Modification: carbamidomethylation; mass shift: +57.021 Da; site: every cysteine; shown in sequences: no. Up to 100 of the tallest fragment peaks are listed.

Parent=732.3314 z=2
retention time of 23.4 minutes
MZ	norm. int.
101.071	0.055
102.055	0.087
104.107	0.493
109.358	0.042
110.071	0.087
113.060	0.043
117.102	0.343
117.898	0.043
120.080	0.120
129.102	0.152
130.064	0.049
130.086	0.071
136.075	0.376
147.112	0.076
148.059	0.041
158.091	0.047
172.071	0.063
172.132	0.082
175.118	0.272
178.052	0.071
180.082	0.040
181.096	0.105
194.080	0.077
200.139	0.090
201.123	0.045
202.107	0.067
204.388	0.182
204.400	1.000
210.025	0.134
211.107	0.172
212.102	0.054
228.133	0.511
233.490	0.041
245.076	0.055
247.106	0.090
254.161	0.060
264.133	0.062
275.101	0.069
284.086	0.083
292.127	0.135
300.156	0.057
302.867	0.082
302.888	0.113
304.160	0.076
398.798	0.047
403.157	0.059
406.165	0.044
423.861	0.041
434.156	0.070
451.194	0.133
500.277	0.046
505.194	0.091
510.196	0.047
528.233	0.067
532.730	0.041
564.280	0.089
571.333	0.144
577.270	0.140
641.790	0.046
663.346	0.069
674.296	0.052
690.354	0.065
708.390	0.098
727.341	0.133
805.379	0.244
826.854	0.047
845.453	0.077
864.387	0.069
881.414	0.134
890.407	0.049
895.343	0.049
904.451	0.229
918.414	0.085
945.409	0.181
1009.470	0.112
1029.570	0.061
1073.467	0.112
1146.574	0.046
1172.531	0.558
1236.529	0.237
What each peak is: Q immonium 101.071, E immonium 102.055, Y immonium 136.075, y1-NH3 158.091, y1 175.118, a2 200.139, b2-NH3 211.107, b2 228.133, y2 304.160, y3 451.194, y4-CH4SO 500.277, internal-YQW[+31.9898] 510.196, y7-H2O^2 528.233, y4 564.280, y5-CH4SO 663.346, y5 727.341, y6-CH4SO 881.414, y6 945.409, y7-CH4SO 1009.470, y7 1073.467, y8-CH4SO 1172.531, y8 1236.529
What it could be:
* VQYQW[+31.9898]YLM[+15.9949]ER (0.90)
Theoretical neutral mass: 1462.6551 Da | Mass error: -4.7 ppm | Intensity explained: 37% | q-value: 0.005 | From protein: NADH dehydrogenase [ubiquinone] 1 alpha subcomplex subunit 1 (Ndufa1, O35683) | Protein positions: 41-50

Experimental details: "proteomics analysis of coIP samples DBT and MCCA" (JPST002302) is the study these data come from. The sample under study is from Mus musculus. Conditions of this sample: genotype: wild type; treatment: anti-DBT antibody pull-down. The peptides come from proteins digested with trypsin. Fragmentation: HCD; instrument: Q Exactive.